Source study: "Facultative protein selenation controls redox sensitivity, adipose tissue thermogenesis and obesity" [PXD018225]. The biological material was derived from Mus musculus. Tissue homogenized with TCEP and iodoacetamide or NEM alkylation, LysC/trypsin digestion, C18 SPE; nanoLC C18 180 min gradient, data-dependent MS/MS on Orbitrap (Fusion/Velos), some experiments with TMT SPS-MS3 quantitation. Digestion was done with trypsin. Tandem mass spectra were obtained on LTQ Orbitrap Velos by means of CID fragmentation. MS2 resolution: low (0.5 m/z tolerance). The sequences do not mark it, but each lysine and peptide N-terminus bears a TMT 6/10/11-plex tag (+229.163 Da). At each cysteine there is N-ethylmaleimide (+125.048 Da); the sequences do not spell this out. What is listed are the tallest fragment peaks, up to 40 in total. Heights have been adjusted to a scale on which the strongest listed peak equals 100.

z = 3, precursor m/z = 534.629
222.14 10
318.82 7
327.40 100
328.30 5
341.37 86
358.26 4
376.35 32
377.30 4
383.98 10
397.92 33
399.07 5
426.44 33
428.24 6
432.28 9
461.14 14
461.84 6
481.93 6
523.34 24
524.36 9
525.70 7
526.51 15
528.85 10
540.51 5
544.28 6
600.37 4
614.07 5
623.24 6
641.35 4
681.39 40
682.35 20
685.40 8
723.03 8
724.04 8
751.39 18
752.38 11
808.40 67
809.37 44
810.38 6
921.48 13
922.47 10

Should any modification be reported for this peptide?
The answer is no.

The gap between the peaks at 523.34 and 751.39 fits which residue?
Gap: 228.05 | Match: cysteine (C) with N-ethylmaleimide | Residue mass: 228.06

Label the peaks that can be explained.
  376.35 y1+
  523.34 y2+
  751.39 y3+
  808.40 y4+
  921.48 y5+
  461.14 y5++
  544.28 b2+
  681.39 b3+
  341.37 b3++
  397.92 b4++
  426.44 b5++
  540.51 b6++
  528.85 parent-H2O+++
  377.30 y1+ 13C
  524.36 y2+ 13C
  682.35 b3+ 13C
  752.38 y3+ 13C
  809.37 y4+ 13C

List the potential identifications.
QWHLGCFK
Confidence: near certain, 99%